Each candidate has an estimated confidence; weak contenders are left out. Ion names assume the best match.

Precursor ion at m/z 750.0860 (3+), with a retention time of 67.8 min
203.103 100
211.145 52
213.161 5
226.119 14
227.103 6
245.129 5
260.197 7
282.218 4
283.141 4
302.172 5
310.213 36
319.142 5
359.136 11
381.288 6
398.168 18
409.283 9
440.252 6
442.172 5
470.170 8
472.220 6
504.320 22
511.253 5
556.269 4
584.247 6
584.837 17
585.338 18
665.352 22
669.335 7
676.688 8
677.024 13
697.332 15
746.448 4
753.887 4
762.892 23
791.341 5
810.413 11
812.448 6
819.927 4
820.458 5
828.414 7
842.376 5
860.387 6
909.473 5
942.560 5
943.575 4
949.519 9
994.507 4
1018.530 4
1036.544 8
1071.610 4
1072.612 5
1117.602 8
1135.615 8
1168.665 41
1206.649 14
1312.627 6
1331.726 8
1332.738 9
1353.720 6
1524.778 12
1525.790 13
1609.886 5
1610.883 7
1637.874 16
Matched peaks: 203.103 [y2], 213.161 [b2], 302.172 [y3], 310.213 [PLV internal], 319.142 [FNG internal], 409.283 [PLVV internal], 753.887 [b15-H2O++], 762.892 [b15++], 949.519 [b9], 1036.544 [b10], 1117.602 [b11-H2O], 1135.615 [b11], 1206.649 [b12], 1353.720 [b13], 1524.778 [b15], 1525.790 [b15 isotope], 1637.874 [b16]
Best hit: VLGNSLVHESVAFNGIPLVVPS, very high, 99%
Formula: C103H166N26O30
Monoisotopic mass: 2247.2263 Da
Mass error: +4.4 ppm
Matched intensity: 38%
Measured neutral mass: 2247.236 Da
Termini: one end was not made by the enzyme
Order not fixed by the main ion series: V1-L2, G3-E9, N14-G15, P17-V19, P21-S22

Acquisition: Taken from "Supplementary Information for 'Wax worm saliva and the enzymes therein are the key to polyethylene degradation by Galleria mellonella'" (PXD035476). Material from Galleria mellonella was analysed. Recorded for this sample: material: saliva; time: larva; medium: beeswax. Digestion enzyme: trypsin. Instrument: Q Exactive HF.